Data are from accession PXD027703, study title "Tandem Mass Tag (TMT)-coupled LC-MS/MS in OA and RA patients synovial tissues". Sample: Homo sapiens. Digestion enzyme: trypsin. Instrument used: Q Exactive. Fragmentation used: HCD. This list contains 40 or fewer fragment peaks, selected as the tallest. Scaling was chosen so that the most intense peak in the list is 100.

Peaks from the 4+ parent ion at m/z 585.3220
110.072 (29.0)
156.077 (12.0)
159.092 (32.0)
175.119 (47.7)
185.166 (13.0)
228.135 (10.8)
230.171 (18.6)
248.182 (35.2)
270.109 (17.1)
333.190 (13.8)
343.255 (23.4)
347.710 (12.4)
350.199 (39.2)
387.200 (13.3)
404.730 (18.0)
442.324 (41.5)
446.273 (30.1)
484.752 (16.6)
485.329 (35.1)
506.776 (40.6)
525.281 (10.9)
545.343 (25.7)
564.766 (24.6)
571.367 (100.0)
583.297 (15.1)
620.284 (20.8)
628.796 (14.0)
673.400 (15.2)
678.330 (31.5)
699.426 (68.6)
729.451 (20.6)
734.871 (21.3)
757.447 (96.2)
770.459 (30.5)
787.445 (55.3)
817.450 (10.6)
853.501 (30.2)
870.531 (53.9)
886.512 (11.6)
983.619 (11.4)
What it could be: {"(+229.16)-LVEWIIVQC(+57.02)GPDVGRPDR": "99%"}
PTMs: a TMT 6/10/11-plex tag on the N-terminus and carbamidomethylation on C9
Elemental formula: C101[13C]4H169N28[15N]O29S
Monoisotopic mass: 2337.2466 Da
Intensity explained: 58%
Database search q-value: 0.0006
Protein match: Transgelin (TAGLN, Q01995)
Location: 30-47
Protein's organism: Homo sapiens
Neutral mass: 2337.259 Da
Fragment assignments:
110.072 (29.0) none
156.077 (12.0) none
159.092 (32.0) immonium W
175.119 (47.7) y1
185.166 (13.0) none
228.135 (10.8) int(VQ)
230.171 (18.6) intact tag
248.182 (35.2) none
270.109 (17.1) int(GPD)
333.190 (13.8) none
343.255 (23.4) b1
347.710 (12.4) none
350.199 (39.2) y6++
387.200 (13.3) y3
404.730 (18.0) none
442.324 (41.5) b2
446.273 (30.1) none
484.752 (16.6) y9++
485.329 (35.1) none
506.776 (40.6) none
525.281 (10.9) int(PDVGR)
545.343 (25.7) none
564.766 (24.6) y10++
571.367 (100.0) b3
583.297 (15.1) y5-NH3
620.284 (20.8) y11-NH3++
628.796 (14.0) y11++
673.400 (15.2) none
678.330 (31.5) y12++
699.426 (68.6) none
729.451 (20.6) a4
734.871 (21.3) y13++
757.447 (96.2) b4
770.459 (30.5) none
787.445 (55.3) none
817.450 (10.6) none
853.501 (30.2) none
870.531 (53.9) b5
886.512 (11.6) none
983.619 (11.4) b6